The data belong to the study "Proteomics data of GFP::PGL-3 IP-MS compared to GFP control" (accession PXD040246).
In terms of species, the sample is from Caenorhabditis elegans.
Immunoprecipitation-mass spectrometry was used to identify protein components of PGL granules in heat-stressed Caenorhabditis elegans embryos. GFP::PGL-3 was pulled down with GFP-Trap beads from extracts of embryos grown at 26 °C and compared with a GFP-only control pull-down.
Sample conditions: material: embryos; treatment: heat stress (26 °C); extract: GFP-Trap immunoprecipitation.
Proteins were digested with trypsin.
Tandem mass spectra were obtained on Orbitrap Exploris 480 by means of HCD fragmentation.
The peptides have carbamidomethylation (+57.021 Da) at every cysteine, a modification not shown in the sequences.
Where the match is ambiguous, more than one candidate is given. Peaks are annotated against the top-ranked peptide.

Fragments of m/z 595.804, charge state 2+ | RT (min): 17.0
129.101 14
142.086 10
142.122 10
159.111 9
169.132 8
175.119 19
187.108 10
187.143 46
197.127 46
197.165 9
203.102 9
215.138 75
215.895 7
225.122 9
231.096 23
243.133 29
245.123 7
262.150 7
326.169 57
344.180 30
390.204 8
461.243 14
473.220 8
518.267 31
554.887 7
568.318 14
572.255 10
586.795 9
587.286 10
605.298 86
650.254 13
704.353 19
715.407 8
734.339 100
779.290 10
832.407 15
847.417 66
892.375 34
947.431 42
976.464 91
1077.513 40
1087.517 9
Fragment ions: y7 = 734.34; y9 = 976.46; y6 = 605.30; b2 = 215.14; y8 = 847.42; b3-H2O = 326.17; a2 = 187.14; b2-H2O = 197.13; y10 = 1077.51; y5 = 518.27; b3 = 344.18; int. EL = 243.13; int. TE = 231.10; y1 = 175.12; y4 = 461.24; parent-NH3++ = 587.29; parent-H2O++ = 586.80; int. EL-H2O = 225.12; int. TE-CO = 203.10; y3 = 390.20; int. TELE = 473.22; y2 = 262.15; y2-NH3 = 245.12
Candidates:
- ITELESGAQSR	secure
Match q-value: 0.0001 | From protein: Myosin-11 (nmy-1, Q20641) | Residues: 1795-1805 | Measured neutral mass: 1189.593 Da | Order taken from the database: none